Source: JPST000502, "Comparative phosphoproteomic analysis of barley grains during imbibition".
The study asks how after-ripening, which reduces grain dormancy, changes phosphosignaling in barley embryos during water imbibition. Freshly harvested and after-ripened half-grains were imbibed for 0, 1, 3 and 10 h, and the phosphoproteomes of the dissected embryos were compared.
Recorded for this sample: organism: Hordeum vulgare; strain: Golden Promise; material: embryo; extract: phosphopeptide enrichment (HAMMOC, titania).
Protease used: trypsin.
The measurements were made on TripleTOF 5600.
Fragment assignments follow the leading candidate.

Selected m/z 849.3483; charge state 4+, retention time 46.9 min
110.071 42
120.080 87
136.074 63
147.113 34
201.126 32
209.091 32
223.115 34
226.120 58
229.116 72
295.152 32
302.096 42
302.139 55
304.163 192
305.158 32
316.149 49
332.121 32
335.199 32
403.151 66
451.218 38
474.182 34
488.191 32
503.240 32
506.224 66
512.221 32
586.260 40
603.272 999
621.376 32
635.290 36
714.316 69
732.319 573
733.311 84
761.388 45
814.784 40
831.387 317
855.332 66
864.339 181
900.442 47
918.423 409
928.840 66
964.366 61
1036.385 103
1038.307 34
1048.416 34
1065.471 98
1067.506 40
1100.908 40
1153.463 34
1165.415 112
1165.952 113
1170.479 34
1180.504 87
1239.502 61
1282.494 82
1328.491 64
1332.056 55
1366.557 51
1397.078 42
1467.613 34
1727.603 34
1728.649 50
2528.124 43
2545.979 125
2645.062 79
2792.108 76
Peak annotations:
y2: 304.163
y4: 506.224
y5: 603.272
y5^2: 302.139
y6: 732.319
y7: 831.387
y8: 918.423
y9: 1065.471
y10: 1180.504
y12: 1366.557
y13: 1467.613
b6: 1036.385
b7: 1165.415
b8: 1328.491
b12^2: 864.339
b13^2: 928.840
b14^2: 964.366
b20^2: 1282.494
b22: 2792.108
y6-H2O: 714.316
b12-H2O^2: 855.332
b20-H2O: 2545.979
b21-H2O: 2645.062
int DL: 229.116
int GED: 302.096
int SVE: 316.149
immonium F: 120.080
immonium Y: 136.074
Leading candidate: C[+305.0682]RDLDQEYEGNVEATGEDFSVEPSDER [80%]